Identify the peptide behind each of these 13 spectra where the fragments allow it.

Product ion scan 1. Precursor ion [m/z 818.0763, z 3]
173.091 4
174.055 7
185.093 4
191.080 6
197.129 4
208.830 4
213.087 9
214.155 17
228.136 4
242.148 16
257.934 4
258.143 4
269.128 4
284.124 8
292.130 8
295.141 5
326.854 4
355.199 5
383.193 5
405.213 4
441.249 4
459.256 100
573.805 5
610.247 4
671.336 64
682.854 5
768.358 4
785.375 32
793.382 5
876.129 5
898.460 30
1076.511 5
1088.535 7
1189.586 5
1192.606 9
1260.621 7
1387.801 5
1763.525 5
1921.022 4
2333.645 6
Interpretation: QLYNKYPDAVATW(kyn)LNPDPSQK [possible]
Fragment annotation:
173.091 4 y3-NH3++
174.055 7 ?
185.093 4 int(PS)
191.080 6 ?
197.129 4 ?
208.830 4 ?
213.087 9 int(PD)
214.155 17 a2
228.136 4 int(LN)
242.148 16 b2
257.934 4 ?
258.143 4 y2-NH3
269.128 4 ?
284.124 8 int(PDA)
292.130 8 int(TW(kyn))
295.141 5 ?
326.854 4 ?
355.199 5 ?
383.193 5 int(PDAV)
405.213 4 b3
441.249 4 y4-H2O
459.256 100 y4
573.805 5 ?
610.247 4 ?
671.336 64 y6
682.854 5 ?
768.358 4 y7-NH3
785.375 32 y7
793.382 5 b6-NH3
876.129 5 ?
898.460 30 y8
1076.511 5 b9-NH3
1088.535 7 y9
1189.586 5 y10
1192.606 9 b10
1260.621 7 y11
1387.801 5 ?
1763.525 5 ?
1921.022 4 ?
2333.645 6 ?

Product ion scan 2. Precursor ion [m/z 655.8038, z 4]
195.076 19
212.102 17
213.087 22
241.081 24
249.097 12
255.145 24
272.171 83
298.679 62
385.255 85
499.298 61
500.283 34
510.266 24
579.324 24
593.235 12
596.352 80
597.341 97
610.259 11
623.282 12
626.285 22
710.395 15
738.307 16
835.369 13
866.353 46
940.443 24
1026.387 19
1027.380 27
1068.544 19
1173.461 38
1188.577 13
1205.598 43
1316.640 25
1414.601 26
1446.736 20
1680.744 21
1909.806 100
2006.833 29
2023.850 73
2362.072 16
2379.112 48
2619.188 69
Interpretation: (cam)-EFVC(cam)KYGLETHMETHSDNPLR [unlikely]; else E(cam)FVC(cam)KYGLETHMETHSDNPLR [unlikely]; else EFVC(cam)KYGLETHMETH(cam)SDNPLR [unlikely]; else EFVC(cam)KYGLETH(cam)METHSDNPLR [unlikely]
Fragment annotation (top candidate):
195.076 19 ?
212.102 17 ?
213.087 22 ?
241.081 24 ?
249.097 12 ?
255.145 24 ?
272.171 83 ?
298.679 62 ?
385.255 85 y3
499.298 61 y4
500.283 34 ?
510.266 24 ?
579.324 24 ?
593.235 12 b4
596.352 80 ?
597.341 97 ?
610.259 11 ?
623.282 12 ?
626.285 22 ?
710.395 15 ?
738.307 16 ?
835.369 13 ?
866.353 46 ?
940.443 24 ?
1026.387 19 ?
1027.380 27 ?
1068.544 19 ?
1173.461 38 ?
1188.577 13 ?
1205.598 43 ?
1316.640 25 ?
1414.601 26 ?
1446.736 20 ?
1680.744 21 ?
1909.806 100 ?
2006.833 29 ?
2023.850 73 ?
2362.072 16 ?
2379.112 48 ?
2619.188 69 ?

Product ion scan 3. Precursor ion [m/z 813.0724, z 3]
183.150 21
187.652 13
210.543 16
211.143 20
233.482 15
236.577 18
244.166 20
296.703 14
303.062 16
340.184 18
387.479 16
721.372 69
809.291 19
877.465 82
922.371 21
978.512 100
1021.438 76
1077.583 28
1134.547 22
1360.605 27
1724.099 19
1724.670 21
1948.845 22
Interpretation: GIEDEQDLVPLEVTGVVFHYR plus a sodium ion in place of a proton (+21.982 Da), site not determined [possible]
Fragment annotation:
183.150 21 int(PL-CO)
187.652 13 ?
210.543 16 ?
211.143 20 int(PL)
233.482 15 ?
236.577 18 ?
244.166 20 ?
296.703 14 ?
303.062 16 ?
340.184 18 int(PLE)
387.479 16 ?
721.372 69 y5
809.291 19 b7
877.465 82 y7
922.371 21 b8
978.512 100 y8
1021.438 76 b9
1077.583 28 y9
1134.547 22 ?
1360.605 27 b12
1724.099 19 ?
1724.670 21 ?
1948.845 22 ?

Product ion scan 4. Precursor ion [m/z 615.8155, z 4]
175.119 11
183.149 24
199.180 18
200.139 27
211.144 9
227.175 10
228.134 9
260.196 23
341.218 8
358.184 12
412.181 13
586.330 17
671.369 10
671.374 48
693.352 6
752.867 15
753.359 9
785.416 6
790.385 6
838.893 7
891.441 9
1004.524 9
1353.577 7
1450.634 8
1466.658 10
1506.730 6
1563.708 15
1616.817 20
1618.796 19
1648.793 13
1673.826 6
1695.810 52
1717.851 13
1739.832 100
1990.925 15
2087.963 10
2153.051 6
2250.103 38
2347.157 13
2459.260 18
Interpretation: LPPTTTC(cam)QQQKEELLPAQDIK with a sodium ion in place of a proton (+21.982 Da) (unlocalised) [possible]
Fragment annotation:
175.119 11 ?
183.149 24 a2
199.180 18 ?
200.139 27 ?
211.144 9 b2
227.175 10 ?
228.134 9 ?
260.196 23 y2
341.218 8 ?
358.184 12 ?
412.181 13 int(PAQD)
586.330 17 ?
671.369 10 ?
671.374 48 y6
693.352 6 ?
752.867 15 ?
753.359 9 b7-H2O
785.416 6 ?
790.385 6 ?
838.893 7 b14++
891.441 9 ?
1004.524 9 ?
1353.577 7 ?
1450.634 8 ?
1466.658 10 ?
1506.730 6 ?
1563.708 15 b13
1616.817 20 ?
1618.796 19 ?
1648.793 13 ?
1673.826 6 ?
1695.810 52 ?
1717.851 13 ?
1739.832 100 ?
1990.925 15 ?
2087.963 10 ?
2153.051 6 y18
2250.103 38 y19
2347.157 13 y20
2459.260 18 ?

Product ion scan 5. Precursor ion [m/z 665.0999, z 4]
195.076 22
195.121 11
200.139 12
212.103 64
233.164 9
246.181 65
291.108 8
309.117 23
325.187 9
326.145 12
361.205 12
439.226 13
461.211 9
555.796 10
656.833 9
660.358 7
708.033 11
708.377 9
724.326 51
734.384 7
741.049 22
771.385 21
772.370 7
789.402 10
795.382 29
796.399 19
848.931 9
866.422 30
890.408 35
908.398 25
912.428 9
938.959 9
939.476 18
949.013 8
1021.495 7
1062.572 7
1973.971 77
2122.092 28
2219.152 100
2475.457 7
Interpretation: NPNLPPETVDSLKNILTSNNIDVK with a sodium ion in place of a proton (+21.982 Da) (unlocalised) [possible]
Fragment annotation:
195.076 22 b2-NH3
195.121 11 ?
200.139 12 ?
212.103 64 b2
233.164 9 ?
246.181 65 y2
291.108 8 ?
309.117 23 b3-NH3
325.187 9 int(PNL)
326.145 12 b3
361.205 12 y3
439.226 13 b4
461.211 9 ?
555.796 10 ?
656.833 9 ?
660.358 7 ?
708.033 11 y19+++
708.377 9 ?
724.326 51 ?
734.384 7 ?
741.049 22 ?
771.385 21 b14++
772.370 7 y7-NH3
789.402 10 y7
795.382 29 ?
796.399 19 ?
848.931 9 ?
866.422 30 ?
890.408 35 ?
908.398 25 ?
912.428 9 ?
938.959 9 ?
939.476 18 ?
949.013 8 ?
1021.495 7 ?
1062.572 7 ?
1973.971 77 ?
2122.092 28 y19
2219.152 100 y20
2475.457 7 ?

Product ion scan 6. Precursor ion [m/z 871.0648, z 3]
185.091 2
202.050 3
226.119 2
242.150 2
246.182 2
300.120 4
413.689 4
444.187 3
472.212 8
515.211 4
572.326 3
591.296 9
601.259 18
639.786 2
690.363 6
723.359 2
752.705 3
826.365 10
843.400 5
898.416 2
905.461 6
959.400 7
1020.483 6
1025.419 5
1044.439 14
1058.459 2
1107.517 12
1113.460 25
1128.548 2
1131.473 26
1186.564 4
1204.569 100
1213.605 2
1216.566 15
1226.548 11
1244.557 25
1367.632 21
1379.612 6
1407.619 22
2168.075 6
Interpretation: ERADEPQW(diox)SLYPSDSQVSEEVK [probable]
Formula: C111H167N29O44 | Calculated mass: 2610.1722 Da | Mass error: +0.2 ppm
Fragment annotation:
185.091 2 int(PS)
202.050 3 ?
226.119 2 int(PQ)
242.150 2 ?
246.182 2 y2
300.120 4 int(PSD)
413.689 4 b7++
444.187 3 int(PQW(diox))
472.212 8 b4
515.211 4 int(PSDSQ)
572.326 3 ?
591.296 9 y5
601.259 18 b5
639.786 2 ?
690.363 6 y6
723.359 2 ?
752.705 3 ?
826.365 10 b7
843.400 5 ?
898.416 2 ?
905.461 6 y8
959.400 7 ?
1020.483 6 y9
1025.419 5 ?
1044.439 14 b8
1058.459 2 ?
1107.517 12 y10
1113.460 25 b9-H2O
1128.548 2 ?
1131.473 26 b9
1186.564 4 y11-H2O
1204.569 100 y11
1213.605 2 ?
1216.566 15 a10
1226.548 11 b10-H2O
1244.557 25 b10
1367.632 21 y12
1379.612 6 ?
1407.619 22 b11
2168.075 6 ?

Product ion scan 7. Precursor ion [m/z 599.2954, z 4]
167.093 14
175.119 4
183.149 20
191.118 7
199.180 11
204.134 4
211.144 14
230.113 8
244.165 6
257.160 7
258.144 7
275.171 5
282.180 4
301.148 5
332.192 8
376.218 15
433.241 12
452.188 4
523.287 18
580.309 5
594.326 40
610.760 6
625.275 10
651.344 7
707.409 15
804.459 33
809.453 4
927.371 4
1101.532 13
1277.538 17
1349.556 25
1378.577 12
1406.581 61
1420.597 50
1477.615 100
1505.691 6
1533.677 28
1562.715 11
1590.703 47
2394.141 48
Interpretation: KGDTFSC(cam)MVGH(cam)EALPLAFTQK [unlikely]; else KGDTFSC(cam)MVGHE(cam)ALPLAFTQK [unlikely]; else (cam)-KGDTFSC(cam)MVGHEALPLAFTQK [unlikely]
Fragment annotation (top candidate):
167.093 14 ?
175.119 4 ?
183.149 20 int(LP-CO)
191.118 7 ?
199.180 11 ?
204.134 4 ?
211.144 14 int(LP)
230.113 8 int(TQ)
244.165 6 ?
257.160 7 y2-H2O
258.144 7 y2-NH3
275.171 5 y2
282.180 4 int(ALP)
301.148 5 b3
332.192 8 ?
376.218 15 y3
433.241 12 int(LAFT)
452.188 4 int(GH(cam)EA)
523.287 18 y4
580.309 5 ?
594.326 40 y5
610.760 6 ?
625.275 10 ?
651.344 7 ?
707.409 15 y6
804.459 33 y7
809.453 4 ?
927.371 4 b8
1101.532 13 ?
1277.538 17 b11
1349.556 25 ?
1378.577 12 a12
1406.581 61 b12
1420.597 50 ?
1477.615 100 b13
1505.691 6 ?
1533.677 28 ?
1562.715 11 a14
1590.703 47 b14
2394.141 48 prec

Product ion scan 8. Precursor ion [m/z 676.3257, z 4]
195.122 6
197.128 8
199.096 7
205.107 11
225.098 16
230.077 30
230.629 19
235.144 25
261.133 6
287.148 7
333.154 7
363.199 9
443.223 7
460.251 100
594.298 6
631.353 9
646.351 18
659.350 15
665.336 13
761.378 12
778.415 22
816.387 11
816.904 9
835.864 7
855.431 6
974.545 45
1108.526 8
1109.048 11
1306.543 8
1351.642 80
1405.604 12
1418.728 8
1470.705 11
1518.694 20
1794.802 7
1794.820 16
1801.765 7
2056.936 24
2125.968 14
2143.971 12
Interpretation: YVSHFETEGPHVLLYFDSVPTSR plus a sodium ion in place of a proton (+21.982 Da), site not determined [probable]
Fragment annotation:
195.122 6 ?
197.128 8 int(VP)
199.096 7 ?
205.107 11 ?
225.098 16 int(SH)
230.077 30 ?
230.629 19 y4++
235.144 25 a2
261.133 6 ?
287.148 7 ?
333.154 7 ?
363.199 9 y3
443.223 7 y4-NH3
460.251 100 y4
594.298 6 ?
631.353 9 ?
646.351 18 y6
659.350 15 ?
665.336 13 ?
761.378 12 y7
778.415 22 ?
816.387 11 b14++
816.904 9 ?
835.864 7 ?
855.431 6 ?
974.545 45 ?
1108.526 8 y19++
1109.048 11 ?
1306.543 8 b11
1351.642 80 prec++
1405.604 12 b12
1418.728 8 ?
1470.705 11 ?
1518.694 20 b13
1794.802 7 ?
1794.820 16 b15
1801.765 7 ?
2056.936 24 b17
2125.968 14 b18-H2O
2143.971 12 b18

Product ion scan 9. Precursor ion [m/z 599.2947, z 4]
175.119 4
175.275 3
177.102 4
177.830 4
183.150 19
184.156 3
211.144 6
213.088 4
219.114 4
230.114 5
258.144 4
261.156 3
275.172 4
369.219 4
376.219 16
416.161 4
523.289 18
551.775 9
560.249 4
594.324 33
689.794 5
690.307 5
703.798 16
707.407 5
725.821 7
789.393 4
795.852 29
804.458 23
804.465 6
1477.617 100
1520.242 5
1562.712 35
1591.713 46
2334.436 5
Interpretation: (carb)-KGETFSC(cam)MVGHEALPLAFTQK [unlikely]; else K(carb)GETFSC(cam)MVGHEALPLAFTQK [unlikely]
Fragment annotation (top candidate):
175.119 4 ?
175.275 3 ?
177.102 4 ?
177.830 4 ?
183.150 19 int(LP-CO)
184.156 3 ?
211.144 6 int(LP)
213.088 4 ?
219.114 4 int(AF)
230.114 5 b4++
258.144 4 y2-NH3
261.156 3 ?
275.172 4 y2
369.219 4 ?
376.219 16 y3
416.161 4 ?
523.289 18 y4
551.775 9 ?
560.249 4 ?
594.324 33 y5
689.794 5 ?
690.307 5 ?
703.798 16 b12++
707.407 5 y6
725.821 7 ?
789.393 4 ?
795.852 29 b14++
804.458 23 y7
804.465 6 ?
1477.617 100 b13
1520.242 5 ?
1562.712 35 ?
1591.713 46 ?
2334.436 5 ?

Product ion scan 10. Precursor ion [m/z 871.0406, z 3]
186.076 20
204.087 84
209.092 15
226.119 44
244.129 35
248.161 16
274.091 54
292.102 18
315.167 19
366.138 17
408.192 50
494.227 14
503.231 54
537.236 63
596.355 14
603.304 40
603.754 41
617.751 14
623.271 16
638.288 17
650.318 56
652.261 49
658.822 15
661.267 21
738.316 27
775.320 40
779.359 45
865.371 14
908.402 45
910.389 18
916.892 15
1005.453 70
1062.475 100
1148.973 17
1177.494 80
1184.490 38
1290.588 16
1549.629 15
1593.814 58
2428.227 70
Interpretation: DKATFGC(cam)HD(-h2o)GYSLDGPEEIEC(cam)TK [possible]; else DKAT(-h2o)FGC(cam)HDGYSLDGPEEIEC(cam)TK [unlikely]
Fragment annotation (top candidate):
186.076 20 ?
204.087 84 ?
209.092 15 ?
226.119 44 b2-H2O
244.129 35 b2
248.161 16 y2
274.091 54 ?
292.102 18 int(HD(-h2o)G)
315.167 19 b3
366.138 17 ?
408.192 50 y3
494.227 14 y8-H2O++
503.231 54 y8++
537.236 63 y4
596.355 14 ?
603.304 40 ?
603.754 41 ?
617.751 14 b11++
623.271 16 ?
638.288 17 ?
650.318 56 y5
652.261 49 b12-H2O++
658.822 15 ?
661.267 21 b12++
738.316 27 ?
775.320 40 b14++
779.359 45 y6
865.371 14 prec-NH3+++
908.402 45 y7
910.389 18 ?
916.892 15 ?
1005.453 70 y8
1062.475 100 y9
1148.973 17 y20++
1177.494 80 y10
1184.490 38 y21++
1290.588 16 y11
1549.629 15 b14
1593.814 58 ?
2428.227 70 ?

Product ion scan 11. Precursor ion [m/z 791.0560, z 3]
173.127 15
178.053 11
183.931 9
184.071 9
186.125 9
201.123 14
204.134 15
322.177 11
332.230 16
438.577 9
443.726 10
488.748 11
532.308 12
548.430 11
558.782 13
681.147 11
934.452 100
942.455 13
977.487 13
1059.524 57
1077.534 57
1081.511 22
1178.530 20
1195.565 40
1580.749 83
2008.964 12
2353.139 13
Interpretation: KLYHSEAFTVNFGDTEEAKK(cam) [unlikely]; else KLYHSEAFTVNFGDTEEAK(cam)K [unlikely]
Fragment annotation (top candidate):
173.127 15 int(TV-CO)
178.053 11 ?
183.931 9 ?
184.071 9 ?
186.125 9 y1-H2O
201.123 14 int(TV)
204.134 15 y1
322.177 11 y5-H2O++
332.230 16 y2
438.577 9 ?
443.726 10 ?
488.748 11 b8++
532.308 12 y4
548.430 11 ?
558.782 13 ?
681.147 11 ?
934.452 100 y8
942.455 13 ?
977.487 13 ?
1059.524 57 b9-H2O
1077.534 57 b9
1081.511 22 y9
1178.530 20 y10-NH3
1195.565 40 y10
1580.749 83 ?
2008.964 12 ?
2353.139 13 ?

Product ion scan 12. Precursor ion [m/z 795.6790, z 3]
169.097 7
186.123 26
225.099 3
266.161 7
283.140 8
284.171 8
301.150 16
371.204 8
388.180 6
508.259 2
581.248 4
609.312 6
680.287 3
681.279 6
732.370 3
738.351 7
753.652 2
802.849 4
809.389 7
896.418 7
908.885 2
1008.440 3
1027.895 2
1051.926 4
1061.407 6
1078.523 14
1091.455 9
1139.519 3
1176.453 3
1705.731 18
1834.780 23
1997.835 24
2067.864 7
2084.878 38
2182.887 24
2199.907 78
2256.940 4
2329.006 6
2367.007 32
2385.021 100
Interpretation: GKDSYETSQLDDQSAETHSHK, carrying a sodium ion in place of a proton (+21.982 Da) at an undetermined site [probable]
Fragment annotation:
169.097 7 b2-NH3
186.123 26 b2
225.099 3 int(HS)
266.161 7 y2-H2O
283.140 8 b3-H2O
284.171 8 y2
301.150 16 b3
371.204 8 y3
388.180 6 b4
508.259 2 y4
581.248 4 y10++
609.312 6 y5
680.287 3 b6
681.279 6 b12++
732.370 3 ?
738.351 7 y6
753.652 2 ?
802.849 4 y14++
809.389 7 y7
896.418 7 y8
908.885 2 y16-H2O++
1008.440 3 ?
1027.895 2 ?
1051.926 4 ?
1061.407 6 ?
1078.523 14 ?
1091.455 9 y19-H2O++
1139.519 3 ?
1176.453 3 ?
1705.731 18 y15
1834.780 23 y16
1997.835 24 y17
2067.864 7 y18-NH3
2084.878 38 y18
2182.887 24 y19-NH3
2199.907 78 y19
2256.940 4 ?
2329.006 6 ?
2367.007 32 ?
2385.021 100 prec

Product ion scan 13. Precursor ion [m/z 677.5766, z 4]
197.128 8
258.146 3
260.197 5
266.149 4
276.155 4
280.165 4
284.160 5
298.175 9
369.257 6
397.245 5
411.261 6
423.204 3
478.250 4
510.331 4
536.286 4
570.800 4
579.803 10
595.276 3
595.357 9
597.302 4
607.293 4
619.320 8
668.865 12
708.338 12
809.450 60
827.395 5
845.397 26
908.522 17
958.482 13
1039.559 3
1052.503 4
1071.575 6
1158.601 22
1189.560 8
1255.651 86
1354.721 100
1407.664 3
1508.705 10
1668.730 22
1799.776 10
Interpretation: LVRPEVDVMC(cam)TAFHDNE(cam)ETFLK [unlikely]; else LVRPEVDVMC(cam)TAFHDNEE(cam)TFLK [unlikely]; else LVRPEVDVMC(cam)TAFHD(cam)NEETFLK [unlikely]; else LVRPEVDVMC(cam)TAFH(cam)DNEETFLK [unlikely]
Fragment annotation (top candidate):
197.128 8 ?
258.146 3 ?
260.197 5 y2
266.149 4 ?
276.155 4 ?
280.165 4 ?
284.160 5 ?
298.175 9 ?
369.257 6 b3
397.245 5 ?
411.261 6 ?
423.204 3 ?
478.250 4 ?
510.331 4 ?
536.286 4 ?
570.800 4 ?
579.803 10 ?
595.276 3 y9++
595.357 9 b5
597.302 4 ?
607.293 4 ?
619.320 8 ?
668.865 12 ?
708.338 12 ?
809.450 60 b7
827.395 5 ?
845.397 26 ?
908.522 17 b8
958.482 13 ?
1039.559 3 b9
1052.503 4 y8
1071.575 6 ?
1158.601 22 ?
1189.560 8 y9
1255.651 86 ?
1354.721 100 ?
1407.664 3 y11
1508.705 10 y12
1668.730 22 y13
1799.776 10 y14

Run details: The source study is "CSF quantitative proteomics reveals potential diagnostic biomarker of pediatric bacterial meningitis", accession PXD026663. Sampled organism(s): Homo sapiens. Digestion of the proteins employed trypsin. Measured on Q Exactive. Charge deconvolution was applied to those fragments whose charge was readable.